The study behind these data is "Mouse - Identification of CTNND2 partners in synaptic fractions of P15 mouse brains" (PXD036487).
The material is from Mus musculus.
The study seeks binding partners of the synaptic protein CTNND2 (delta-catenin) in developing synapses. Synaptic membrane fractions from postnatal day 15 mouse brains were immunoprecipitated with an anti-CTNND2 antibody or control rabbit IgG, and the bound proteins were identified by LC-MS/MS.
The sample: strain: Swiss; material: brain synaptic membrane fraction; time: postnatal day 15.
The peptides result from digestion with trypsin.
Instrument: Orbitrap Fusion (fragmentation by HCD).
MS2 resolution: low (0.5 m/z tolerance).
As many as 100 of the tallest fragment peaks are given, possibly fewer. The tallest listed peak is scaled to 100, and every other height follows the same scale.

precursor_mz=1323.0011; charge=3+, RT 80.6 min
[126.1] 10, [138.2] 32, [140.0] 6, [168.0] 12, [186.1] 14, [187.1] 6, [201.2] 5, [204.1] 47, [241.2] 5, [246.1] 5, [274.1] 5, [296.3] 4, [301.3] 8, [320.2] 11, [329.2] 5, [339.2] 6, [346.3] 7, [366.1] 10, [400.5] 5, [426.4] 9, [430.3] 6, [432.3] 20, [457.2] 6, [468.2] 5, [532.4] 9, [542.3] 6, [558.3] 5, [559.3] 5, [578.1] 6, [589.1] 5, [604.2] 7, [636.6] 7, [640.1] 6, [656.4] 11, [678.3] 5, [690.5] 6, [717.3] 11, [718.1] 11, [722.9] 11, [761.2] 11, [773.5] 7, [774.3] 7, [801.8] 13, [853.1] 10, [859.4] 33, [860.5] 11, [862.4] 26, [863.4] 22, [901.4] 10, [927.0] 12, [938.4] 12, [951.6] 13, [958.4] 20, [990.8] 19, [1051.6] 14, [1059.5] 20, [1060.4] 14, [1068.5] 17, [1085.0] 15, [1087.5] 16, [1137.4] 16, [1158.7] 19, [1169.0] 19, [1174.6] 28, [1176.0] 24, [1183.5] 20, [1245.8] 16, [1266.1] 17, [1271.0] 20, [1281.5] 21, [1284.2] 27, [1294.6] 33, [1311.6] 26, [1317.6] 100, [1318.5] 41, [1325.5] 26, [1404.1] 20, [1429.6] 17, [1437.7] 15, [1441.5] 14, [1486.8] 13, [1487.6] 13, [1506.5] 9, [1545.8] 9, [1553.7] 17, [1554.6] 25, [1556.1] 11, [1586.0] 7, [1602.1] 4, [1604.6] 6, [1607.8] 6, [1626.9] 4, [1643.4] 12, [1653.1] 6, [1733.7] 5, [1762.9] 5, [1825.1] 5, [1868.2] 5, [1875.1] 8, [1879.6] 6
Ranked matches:
1. YRIVTQTPQSPSQNMFTINSETGDIVTVAAGLDREK: secure
Formula: C170H276N48O59S
Error: +0.5 ppm
Bonds covered: 15 of 35
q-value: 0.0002
Taxon: Mus musculus
Measured neutral mass: 3965.981 Da
Order not shown by the fragments: Y1-R2, I3-V4, T5-T7, P8-Q9, P11-Q13, N14-T17, N19-I25, G31-L32, R34-K36
Interpreted peaks: 432.3 is y3+; 274.1 is y4++; 717.3 is y6+; 859.4 is y8+; 430.3 is y8++; 958.4 is y9+; 1059.5 is y10+; 1158.7 is y11+; 938.4 is y18++; 1553.7 is y29++; 320.2 is b2+; 532.4 is b4+; 862.4 is b7+; 1087.5 is b9+; 1174.6 is b10+; 1486.8 is b13+; 990.8 is b17++; 1554.6 is b28++; 1545.8 is b28-H2O++; 860.5 is y8+ isotope; 1060.4 is y10+ isotope